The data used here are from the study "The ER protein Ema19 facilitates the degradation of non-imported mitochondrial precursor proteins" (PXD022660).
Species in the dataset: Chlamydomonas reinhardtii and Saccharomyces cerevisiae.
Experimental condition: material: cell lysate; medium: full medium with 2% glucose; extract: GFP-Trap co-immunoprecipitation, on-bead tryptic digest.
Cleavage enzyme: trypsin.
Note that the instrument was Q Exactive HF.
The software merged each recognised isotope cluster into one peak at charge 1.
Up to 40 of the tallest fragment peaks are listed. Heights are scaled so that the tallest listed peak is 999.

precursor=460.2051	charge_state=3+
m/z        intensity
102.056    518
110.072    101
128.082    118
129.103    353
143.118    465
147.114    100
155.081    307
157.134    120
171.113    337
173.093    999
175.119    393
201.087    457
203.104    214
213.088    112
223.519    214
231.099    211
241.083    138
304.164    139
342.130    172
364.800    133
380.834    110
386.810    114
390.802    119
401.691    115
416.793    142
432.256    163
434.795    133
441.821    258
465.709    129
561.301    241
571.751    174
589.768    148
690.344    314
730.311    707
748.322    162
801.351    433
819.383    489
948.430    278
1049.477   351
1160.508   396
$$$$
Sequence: AEETEEEEKER
Match confidence: 0.99
Modified residues: none
Theoretical neutral mass: 1377.5896 Da
Cleavages seen: 9 of 10
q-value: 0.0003
Measured neutral mass: 1377.593 Da
What each peak is: 175.119 [y(1)]; 304.164 [y(2)]; 432.256 [y(3)]; 561.301 [y(4)]; 690.344 [y(5)]; 819.383 [y(6)]; 948.430 [y(7)]; 1049.477 [y(8)]; 589.768 [y(9)^2]; 201.087 [b(2)]; 465.709 [y(7)-H2O^2]; 1160.508 [y(9)-H2O]; 173.093 [a(2)]; 203.104 [internal ET-CO]; 213.088 [internal ET-H2O]; 231.099 [internal ET]; 102.056 [imm E]